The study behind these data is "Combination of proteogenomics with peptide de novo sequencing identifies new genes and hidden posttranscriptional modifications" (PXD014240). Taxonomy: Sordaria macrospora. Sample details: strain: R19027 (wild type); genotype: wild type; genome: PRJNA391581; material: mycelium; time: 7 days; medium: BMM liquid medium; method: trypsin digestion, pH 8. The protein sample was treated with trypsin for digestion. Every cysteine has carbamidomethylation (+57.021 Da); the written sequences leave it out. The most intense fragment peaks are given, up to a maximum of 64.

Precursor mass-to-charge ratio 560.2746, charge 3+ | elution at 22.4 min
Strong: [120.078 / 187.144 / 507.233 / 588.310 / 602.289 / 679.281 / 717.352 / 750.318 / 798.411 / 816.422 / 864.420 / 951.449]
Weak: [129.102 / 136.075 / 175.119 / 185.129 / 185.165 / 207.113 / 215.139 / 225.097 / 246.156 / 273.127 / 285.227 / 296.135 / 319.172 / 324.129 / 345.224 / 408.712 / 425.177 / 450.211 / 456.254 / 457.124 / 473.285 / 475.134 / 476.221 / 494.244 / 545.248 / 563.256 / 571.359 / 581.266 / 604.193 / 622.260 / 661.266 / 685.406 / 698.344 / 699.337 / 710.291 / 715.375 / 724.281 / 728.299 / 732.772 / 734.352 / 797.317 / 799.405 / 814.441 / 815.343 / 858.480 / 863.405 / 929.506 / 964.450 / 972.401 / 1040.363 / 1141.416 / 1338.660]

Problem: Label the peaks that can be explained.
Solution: 679.281 is y7, 187.144 is internal-IT-CO, 750.318 is y8, 507.233 is y5, 798.411 is b8-H2O, 816.422 is b8, 602.289 is b6, 215.139 is internal-IT, 715.375 is b7, 175.119 is y1, 863.405 is y9, 964.450 is y10, 622.260 is y6, 929.506 is b9, 319.172 is y3, 408.712 is b8^2, 456.254 is b9-H2O^2, 450.211 is y4, 661.266 is y7-H2O, 185.129 is internal-IA, 698.344 is b7-NH3

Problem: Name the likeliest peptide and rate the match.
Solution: KNSNTGITIAGDGMGSR
Est. probability: 90%
Likely co-fragmented peptide: HSAPTSM(ox)SFEDQVAR, 3+, precursor 560.25. Ions: 225.097 is b2, 246.156 is y2, 296.135 is b3, 345.224 is y3, 473.285 is y4, 581.266 is b6, 588.310 is y5, 717.352 is y6, 728.299 is b7, 864.420 is y7, 951.449 is y8